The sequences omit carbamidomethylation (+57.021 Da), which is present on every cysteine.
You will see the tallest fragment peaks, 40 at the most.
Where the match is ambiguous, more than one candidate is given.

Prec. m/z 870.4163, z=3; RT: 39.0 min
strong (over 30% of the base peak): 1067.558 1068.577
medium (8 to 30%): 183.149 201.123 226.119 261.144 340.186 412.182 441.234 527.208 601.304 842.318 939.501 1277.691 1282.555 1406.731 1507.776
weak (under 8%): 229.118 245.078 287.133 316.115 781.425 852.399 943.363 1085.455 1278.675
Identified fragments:
internal-DL-CO	201.123
internal-PQ	226.119
internal-DL	229.118
internal-ED	245.078
y(2)	261.144
b(3)	287.133
internal-DAE	316.115
internal-PIE	340.186
internal-PQAD	412.182
internal-PIET	441.234
internal-PQADD	527.208
b(6)	601.304
b(9)	939.501
b(10)	1067.558
b(12)	1277.691
b(13)	1406.731
b(14)	1507.776
Proposed sequence: SAQSARPQLQPIETPQADDAEDLE
Conf.: 0.90
Elemental formula: C108H173N31O44 | Monoisotopic mass: 2608.2253 Da | Precursor error: +0.7 ppm | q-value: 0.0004 | Source protein: Cell division protein FtsZ (ftsZ, B8H080) | Location: 475-498

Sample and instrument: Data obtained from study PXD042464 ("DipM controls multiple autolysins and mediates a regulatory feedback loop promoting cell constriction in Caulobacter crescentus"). Derived from Caulobacter vibrioides. Sample details: strain: NA1000 derivative; material: cells; extract: anti-FLAG co-immunoprecipitation after formaldehyde crosslinking. The digesting enzyme was trypsin. The instrument was Q Exactive Plus, and the fragmentation method was HCD.